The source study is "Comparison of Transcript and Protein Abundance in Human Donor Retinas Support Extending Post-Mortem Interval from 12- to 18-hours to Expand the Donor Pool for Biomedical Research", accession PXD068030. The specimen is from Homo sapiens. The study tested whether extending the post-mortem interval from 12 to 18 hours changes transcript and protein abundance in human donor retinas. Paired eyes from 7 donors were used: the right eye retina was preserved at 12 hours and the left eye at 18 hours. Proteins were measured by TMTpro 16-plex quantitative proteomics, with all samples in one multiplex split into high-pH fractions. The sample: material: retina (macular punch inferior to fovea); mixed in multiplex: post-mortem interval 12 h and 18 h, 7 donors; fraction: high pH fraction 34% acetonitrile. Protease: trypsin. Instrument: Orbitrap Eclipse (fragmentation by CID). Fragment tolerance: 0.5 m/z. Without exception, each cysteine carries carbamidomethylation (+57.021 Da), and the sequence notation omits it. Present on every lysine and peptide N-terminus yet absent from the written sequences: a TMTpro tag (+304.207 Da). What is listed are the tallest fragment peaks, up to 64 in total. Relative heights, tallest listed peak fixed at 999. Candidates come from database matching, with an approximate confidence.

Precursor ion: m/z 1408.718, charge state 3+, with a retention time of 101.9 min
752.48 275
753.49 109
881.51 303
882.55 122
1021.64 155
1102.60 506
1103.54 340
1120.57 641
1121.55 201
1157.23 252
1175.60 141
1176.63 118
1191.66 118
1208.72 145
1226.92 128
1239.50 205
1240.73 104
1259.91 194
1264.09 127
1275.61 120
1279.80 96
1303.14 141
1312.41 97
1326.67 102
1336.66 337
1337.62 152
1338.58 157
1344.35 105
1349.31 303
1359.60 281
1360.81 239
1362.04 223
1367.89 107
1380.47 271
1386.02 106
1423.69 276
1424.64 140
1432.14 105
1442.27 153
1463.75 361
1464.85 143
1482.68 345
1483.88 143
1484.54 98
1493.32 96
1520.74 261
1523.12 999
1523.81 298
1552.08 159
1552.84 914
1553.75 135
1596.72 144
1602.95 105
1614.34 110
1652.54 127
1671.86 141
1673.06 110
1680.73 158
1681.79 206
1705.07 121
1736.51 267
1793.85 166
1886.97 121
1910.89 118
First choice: IGYNPATVPFVPISGWHGDNMLEPSPNM[Oxidation]PWFK via the M+1 peak
Match probability: 0.90
Chemical formula: C185[13C]14H290N42[15N]4O51S2; Calculated monoisotopic mass: 4222.1306 Da; Bonds covered: 15 of 31; Species: Homo sapiens; Neutral mass: 4223.132 Da (M+1 peak)
Interpreted peaks:
b4+ 752.48
b4+ 13C 753.49
y4+ 881.51
y4+ 13C 882.55
b7+ 1021.64
b8-H2O+ 1102.60
b8-H2O+ 13C 1103.54
b8+ 1120.57
b8+ 13C 1121.55
b19++ 1157.23
y7+ 1239.50
y19++ 1275.61
b21++ 1279.80
y8+ 1326.67
b22++ 1336.66
y9+ 1423.69
y9+ 13C 1424.64
b11+ 1463.75
b11+ 13C 1464.85
y24++ 1552.08
y26++ 1652.54
b28++ 1671.86
y28++ 1736.51
y29++ 1793.85
b31++ 1886.97
y13+ 1910.89